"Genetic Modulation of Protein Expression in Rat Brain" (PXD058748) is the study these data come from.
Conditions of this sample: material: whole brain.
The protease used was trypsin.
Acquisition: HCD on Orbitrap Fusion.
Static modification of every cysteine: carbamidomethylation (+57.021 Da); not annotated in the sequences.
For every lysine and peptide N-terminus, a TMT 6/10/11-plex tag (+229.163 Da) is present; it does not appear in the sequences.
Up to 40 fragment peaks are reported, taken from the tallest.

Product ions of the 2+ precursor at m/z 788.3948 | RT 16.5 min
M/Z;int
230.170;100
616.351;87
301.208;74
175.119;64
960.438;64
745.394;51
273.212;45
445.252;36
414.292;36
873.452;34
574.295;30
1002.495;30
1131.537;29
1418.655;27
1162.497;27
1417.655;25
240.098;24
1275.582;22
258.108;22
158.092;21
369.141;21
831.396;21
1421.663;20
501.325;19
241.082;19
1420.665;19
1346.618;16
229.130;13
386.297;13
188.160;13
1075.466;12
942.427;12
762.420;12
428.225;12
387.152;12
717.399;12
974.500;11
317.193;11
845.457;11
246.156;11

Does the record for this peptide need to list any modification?
No, there is none to report.

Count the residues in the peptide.
Residues: 12.

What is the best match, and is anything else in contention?
ALSDEQEEQAAR (almost certain)

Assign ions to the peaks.
ion	m/z
tag ion	230.17
b4	616.35
b1	301.21
y1	175.12
y8	960.44
b5	745.39
a1	273.21
y4	445.25
b2	414.29
b6	873.45
y5	574.30
b7	1002.50
b8	1131.54
y10	1162.50
EQ-H2O internal	240.10
y11	1275.58
EQ internal	258.11
y1-NH3	158.09
EQE-H2O internal	369.14
y7	831.40
b3	501.33
y2-NH3	229.13
a2	386.30
y9	1075.47
y8-H2O	942.43
y4-NH3	428.23
EQE internal	387.15
a5	717.40
a7	974.50
y3	317.19
a6	845.46
y2	246.16

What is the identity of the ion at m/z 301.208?
The identity of the m/z 301.208 peak is b1: the first residue (A), charge 1+.

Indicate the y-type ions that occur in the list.
y1, y2, y3, y4, y5, y7, y8, y9, y10 and y11.

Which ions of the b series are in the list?
b1, b2, b3, b4, b5, b6, b7 and b8.